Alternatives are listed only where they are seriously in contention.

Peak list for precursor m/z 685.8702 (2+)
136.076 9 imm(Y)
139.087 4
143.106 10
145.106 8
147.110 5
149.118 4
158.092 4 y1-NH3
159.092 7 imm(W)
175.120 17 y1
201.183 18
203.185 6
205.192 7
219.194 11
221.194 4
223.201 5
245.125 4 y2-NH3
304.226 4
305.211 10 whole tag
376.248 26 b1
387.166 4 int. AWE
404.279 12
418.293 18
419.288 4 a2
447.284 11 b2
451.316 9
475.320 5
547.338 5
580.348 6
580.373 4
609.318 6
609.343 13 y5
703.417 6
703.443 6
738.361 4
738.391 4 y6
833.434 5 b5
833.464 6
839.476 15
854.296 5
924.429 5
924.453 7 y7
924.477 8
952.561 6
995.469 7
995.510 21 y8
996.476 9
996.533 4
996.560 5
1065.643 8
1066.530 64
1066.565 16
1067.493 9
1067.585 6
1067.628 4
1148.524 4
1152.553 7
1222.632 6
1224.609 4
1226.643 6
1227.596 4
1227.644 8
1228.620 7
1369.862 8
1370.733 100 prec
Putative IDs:
* [iTRAQ8plex]-AAWEAYLSR, 99%
Mods: an iTRAQ 8-plex tag on the N-terminus | Elemental formula: C56[13C]7H95N16[15N]O17 | Calculated monoisotopic mass: 1369.7297 Da | Error: -2.8 ppm | Share of listed intensity explained: 38% | Cleavages seen: 6 of 8 | Measured neutral mass: 1369.726 Da | Order not fixed by the main ion series: Y6-S8

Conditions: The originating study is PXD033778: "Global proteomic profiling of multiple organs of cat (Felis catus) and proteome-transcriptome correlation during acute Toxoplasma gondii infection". Source species: Felis catus. Conditions of this sample: time: 7 days post-infection. Proteolytic enzyme: trypsin. Measurements were performed with TripleTOF 5600 as the instrument.